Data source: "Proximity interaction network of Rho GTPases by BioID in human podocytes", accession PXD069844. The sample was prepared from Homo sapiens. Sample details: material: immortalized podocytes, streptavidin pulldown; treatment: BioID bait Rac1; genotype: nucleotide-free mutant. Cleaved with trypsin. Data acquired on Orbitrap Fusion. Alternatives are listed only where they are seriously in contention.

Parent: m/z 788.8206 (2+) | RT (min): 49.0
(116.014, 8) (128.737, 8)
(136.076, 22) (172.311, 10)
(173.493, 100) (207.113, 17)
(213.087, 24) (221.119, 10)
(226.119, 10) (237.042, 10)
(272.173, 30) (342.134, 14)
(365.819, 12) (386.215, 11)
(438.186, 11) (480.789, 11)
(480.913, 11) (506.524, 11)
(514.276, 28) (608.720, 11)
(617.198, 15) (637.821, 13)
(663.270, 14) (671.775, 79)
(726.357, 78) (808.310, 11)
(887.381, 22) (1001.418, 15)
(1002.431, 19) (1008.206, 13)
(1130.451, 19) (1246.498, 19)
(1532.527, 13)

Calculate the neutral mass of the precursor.
Result 1575.627 Da; calc: (m/z − 1.00728) × 2.

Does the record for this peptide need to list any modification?
The answer is yes: carboxymethylation on C7.

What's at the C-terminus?
Residue: arginine (R).

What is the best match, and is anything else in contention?
YAPDENC(cm)PDQNPR [99%]

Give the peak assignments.
imm(Y) = 136.076, a2 = 207.113, int(PD) = 213.087, y2 = 272.173, int(PDE) = 342.134, y3 = 386.215, y4 = 514.276, y11-NH3^2+ = 663.270, y11^2+ = 671.775, y6 = 726.357, y7 = 887.381, y8 = 1001.418, y9 = 1130.451